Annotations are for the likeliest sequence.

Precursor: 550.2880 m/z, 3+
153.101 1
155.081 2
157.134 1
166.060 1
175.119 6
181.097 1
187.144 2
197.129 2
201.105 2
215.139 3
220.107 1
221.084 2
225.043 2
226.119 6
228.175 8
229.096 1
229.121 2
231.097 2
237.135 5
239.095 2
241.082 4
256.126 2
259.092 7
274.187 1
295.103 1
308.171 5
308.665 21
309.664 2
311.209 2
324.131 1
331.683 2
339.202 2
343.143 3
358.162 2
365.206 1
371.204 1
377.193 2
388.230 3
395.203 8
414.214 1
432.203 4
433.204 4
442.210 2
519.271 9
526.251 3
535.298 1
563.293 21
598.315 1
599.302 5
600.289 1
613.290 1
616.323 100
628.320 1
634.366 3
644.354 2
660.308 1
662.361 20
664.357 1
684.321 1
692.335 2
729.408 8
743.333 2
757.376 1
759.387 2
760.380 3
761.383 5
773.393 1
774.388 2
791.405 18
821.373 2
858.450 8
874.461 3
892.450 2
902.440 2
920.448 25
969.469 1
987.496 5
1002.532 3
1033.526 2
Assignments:
175.12	y1
231.10	internal EE-CO
237.14	b2
241.08	internal EE-H2O
259.09	internal EE
274.19	y2
308.17	b3
308.67	y5²⁺
331.68	b7²⁺
343.14	internal PMN
358.16	internal VEE
365.21	y6²⁺
371.20	y3-NH3
377.19	b4-H2O
388.23	y3
395.20	b4
442.21	internal PMNV
519.27	y4
526.25	internal PAVEE
535.30	a6
563.29	b6
599.30	y5-NH3
616.32	y5
634.37	a7
644.35	b7-H2O
662.36	b7
729.41	y6
773.39	b8-H2O
791.41	b8
858.45	y7
892.45	a9
902.44	b9-H2O
920.45	b9
987.50	y8
1033.53	b10
Peptide call: VHASPAVEEIPMNVR - secure
Mods: none
Molecular formula: C71H117N21O22S
Precursor mass error: +1.1 ppm
Intensity explained: 77%
Bond coverage: 12 of 14
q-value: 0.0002
From protein: Melatonin-related receptor (GPR50, F6YWA4)
Protein positions: 356-370
Measured neutral mass: 1647.842 Da

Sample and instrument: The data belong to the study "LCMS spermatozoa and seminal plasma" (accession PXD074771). The sample comes from Equus caballus. Ejaculates separated into seminal plasma and sperm pellet; proteins digested and analysed by Vanquish nanoLC with Orbitrap Exploris 240 in DDA mode; Sequest HT search against horse UniProt proteome, 1% FDR. Recorded for this sample: material: seminal plasma. Digestion was done with trypsin. Fragmented by HCD.